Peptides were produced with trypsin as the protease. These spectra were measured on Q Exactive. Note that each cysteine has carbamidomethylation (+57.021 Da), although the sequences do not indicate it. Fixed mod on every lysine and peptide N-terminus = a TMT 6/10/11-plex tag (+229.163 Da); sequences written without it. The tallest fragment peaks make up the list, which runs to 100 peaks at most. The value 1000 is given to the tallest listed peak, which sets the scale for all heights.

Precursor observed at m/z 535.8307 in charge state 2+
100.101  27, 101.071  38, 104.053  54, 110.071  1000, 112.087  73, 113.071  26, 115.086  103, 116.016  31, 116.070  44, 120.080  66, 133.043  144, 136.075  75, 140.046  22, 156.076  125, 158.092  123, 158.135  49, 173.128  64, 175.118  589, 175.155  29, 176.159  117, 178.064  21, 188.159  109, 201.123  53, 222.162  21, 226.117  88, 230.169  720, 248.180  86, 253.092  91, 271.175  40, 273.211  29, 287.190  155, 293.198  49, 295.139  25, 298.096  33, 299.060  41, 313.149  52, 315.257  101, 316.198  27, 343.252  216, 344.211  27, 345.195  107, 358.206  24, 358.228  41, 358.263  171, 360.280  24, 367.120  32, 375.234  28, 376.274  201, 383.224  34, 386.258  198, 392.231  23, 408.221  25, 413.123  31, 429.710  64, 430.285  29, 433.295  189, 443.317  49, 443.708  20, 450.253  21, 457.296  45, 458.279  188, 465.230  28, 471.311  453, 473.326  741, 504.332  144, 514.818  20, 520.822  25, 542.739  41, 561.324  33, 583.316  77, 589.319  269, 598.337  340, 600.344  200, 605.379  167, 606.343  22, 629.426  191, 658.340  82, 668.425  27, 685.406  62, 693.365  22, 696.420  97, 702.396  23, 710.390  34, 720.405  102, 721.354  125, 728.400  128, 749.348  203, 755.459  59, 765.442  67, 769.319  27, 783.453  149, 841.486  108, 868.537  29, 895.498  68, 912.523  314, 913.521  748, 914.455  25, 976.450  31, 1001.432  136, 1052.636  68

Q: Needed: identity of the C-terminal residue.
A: Arginine, written R.

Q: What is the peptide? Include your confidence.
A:
  LQPQSIR - fairly high

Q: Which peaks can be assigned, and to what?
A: 101.07 -> imm Q, 112.09 -> imm R-NH3, 158.09 -> y1-NH3, 175.12 -> y1, 230.17 -> cleaved tag, 271.18 -> y2-NH3, 295.14 -> internal-PQS-H2O, 313.15 -> internal-PQS, 315.26 -> a1, 343.25 -> b1, 358.21 -> y3-NH3, 375.23 -> y3, 443.32 -> a2, 471.31 -> b2, 583.32 -> y5-NH3, 600.34 -> y5, 668.43 -> a4, 696.42 -> b4, 710.39 -> y6-H2O, 728.40 -> y6, 755.46 -> a5, 765.44 -> b5-H2O, 783.45 -> b5

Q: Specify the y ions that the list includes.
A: y1, y3, y5 and y6.

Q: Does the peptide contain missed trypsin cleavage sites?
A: Missed sites: 0.

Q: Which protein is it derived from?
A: Uncharacterized protein (NEMVEDRAFT_v1g239133, A7RLH6), residues 180 to 186.